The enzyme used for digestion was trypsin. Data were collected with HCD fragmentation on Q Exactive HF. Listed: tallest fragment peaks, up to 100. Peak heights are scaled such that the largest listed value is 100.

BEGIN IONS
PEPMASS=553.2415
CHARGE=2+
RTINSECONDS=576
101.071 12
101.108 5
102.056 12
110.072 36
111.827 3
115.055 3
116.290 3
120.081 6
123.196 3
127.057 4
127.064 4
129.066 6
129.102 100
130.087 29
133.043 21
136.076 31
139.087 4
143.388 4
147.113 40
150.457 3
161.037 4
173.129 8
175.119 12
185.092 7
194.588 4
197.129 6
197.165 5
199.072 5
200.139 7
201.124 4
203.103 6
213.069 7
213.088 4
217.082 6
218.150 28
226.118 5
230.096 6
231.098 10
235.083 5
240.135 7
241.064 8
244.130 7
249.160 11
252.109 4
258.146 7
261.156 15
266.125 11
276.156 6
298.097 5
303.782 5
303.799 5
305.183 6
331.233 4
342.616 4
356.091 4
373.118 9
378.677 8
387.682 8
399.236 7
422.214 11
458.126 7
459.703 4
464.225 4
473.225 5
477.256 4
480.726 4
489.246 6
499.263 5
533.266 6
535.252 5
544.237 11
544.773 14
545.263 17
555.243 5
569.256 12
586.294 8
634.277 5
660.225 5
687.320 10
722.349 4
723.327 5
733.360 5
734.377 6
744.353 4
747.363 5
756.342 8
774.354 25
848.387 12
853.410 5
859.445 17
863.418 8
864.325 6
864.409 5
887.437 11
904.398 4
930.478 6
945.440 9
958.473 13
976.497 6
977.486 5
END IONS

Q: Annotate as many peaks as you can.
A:
- 147.113: y(1)
- 261.156: y(2)
- 499.263: y(4)
- 586.294: y(5)
- 733.360: y(6)
- 848.387: y(7)
- 945.440: y(8)
- 473.225: y(8) 2+
- 373.118: b(3)
- 129.102: y(1)-H2O
- 130.087: y(1)-NH3
- 244.130: y(2)-NH3
- 464.225: y(8)-H2O 2+
- 133.043: a(1)
- 230.096: a(2)
- 544.237: prec-H2O 2+
- 101.108: imm K
- 110.072: imm H
- 120.081: imm F

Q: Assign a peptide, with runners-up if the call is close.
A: C(+57.02)PDFSTHNK
Confidence: 99%

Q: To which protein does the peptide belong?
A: Sushi, von Willebrand factor type A, EGF and pentraxin domain-containing protein 1-like (LOC116305366, A0A6P8IYU7, Actinia tenebrosa), residues 329 to 337.